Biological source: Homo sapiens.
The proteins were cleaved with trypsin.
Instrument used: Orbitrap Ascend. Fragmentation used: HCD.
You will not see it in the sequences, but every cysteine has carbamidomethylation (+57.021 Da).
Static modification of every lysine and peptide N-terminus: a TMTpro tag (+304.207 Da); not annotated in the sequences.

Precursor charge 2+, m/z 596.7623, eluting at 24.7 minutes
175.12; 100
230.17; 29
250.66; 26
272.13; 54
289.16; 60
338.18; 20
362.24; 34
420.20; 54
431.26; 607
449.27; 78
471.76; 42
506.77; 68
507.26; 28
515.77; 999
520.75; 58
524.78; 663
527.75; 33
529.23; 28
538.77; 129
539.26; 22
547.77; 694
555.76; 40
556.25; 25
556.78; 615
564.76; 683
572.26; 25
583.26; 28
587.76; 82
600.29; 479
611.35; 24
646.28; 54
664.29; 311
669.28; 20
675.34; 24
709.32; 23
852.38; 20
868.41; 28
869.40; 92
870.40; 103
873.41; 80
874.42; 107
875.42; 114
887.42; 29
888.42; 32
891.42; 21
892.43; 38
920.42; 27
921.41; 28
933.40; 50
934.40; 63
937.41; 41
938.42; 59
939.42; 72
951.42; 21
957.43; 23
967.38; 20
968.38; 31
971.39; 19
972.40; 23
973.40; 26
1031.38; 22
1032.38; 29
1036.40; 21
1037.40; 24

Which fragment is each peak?
m/z 175.12: y1 +R
m/z 289.16: y2 +N
m/z 420.20: y3 +M
m/z 664.29: y5 +PM(+15.99)
m/z 362.24: b1 +G
m/z 529.23: b2 +S(+79.97)
m/z 272.13: y2-NH3
m/z 600.29: y5-CH4SO
m/z 431.26: b2-H3PO4
m/z 675.34: b4-H3PO4
m/z 709.32: b4-CH4SO
m/z 920.42: b6-H3PO4
m/z 547.77: parent-H3PO4 2+
m/z 564.76: parent-CH4SO 2+
m/z 587.76: parent-H2O 2+

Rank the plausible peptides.
- GS(+79.97)PM(+15.99)MNR [very high]

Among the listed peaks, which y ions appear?
y1, y2, y3 and y5.

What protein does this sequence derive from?
Nuclear receptor corepressor 1 (NCOR1, O75376), residues 1495 to 1501.

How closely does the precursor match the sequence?
Since the calculated m/z is 596.7624, the error works out to -0.1 ppm.

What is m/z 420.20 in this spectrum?
The identity of the m/z 420.20 peak is y3: the last 3 residues (MNR), charge 1+.